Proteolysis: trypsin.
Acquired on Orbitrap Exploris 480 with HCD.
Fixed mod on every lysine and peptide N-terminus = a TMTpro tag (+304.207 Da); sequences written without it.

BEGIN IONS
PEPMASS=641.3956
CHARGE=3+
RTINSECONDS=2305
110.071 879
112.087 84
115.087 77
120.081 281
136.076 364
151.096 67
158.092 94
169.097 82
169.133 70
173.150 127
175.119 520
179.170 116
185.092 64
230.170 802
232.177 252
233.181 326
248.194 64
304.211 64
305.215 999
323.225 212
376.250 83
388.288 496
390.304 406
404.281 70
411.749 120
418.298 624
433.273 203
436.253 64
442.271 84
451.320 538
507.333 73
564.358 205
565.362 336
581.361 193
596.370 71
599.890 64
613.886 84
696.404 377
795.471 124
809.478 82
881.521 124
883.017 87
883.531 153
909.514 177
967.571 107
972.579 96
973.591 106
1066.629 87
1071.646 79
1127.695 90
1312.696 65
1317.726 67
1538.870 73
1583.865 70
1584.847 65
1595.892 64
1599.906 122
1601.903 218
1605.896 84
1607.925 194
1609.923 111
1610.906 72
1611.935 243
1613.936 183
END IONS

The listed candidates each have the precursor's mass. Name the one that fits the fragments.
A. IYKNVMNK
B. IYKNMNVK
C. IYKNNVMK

A: IYKNVMNK.

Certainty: secure, 99%
Fragment ions: 136.076 -> immonium Y, 305.215 -> whole tag, 390.304 -> a1, 418.298 -> b1, 451.320 -> y1, 507.333 -> b3 2+, 564.358 -> b4 2+, 565.362 -> y2, 581.361 -> b2, 613.886 -> b5 2+, 696.404 -> y3, 795.471 -> y4, 809.478 -> YKNV internal, 909.514 -> y5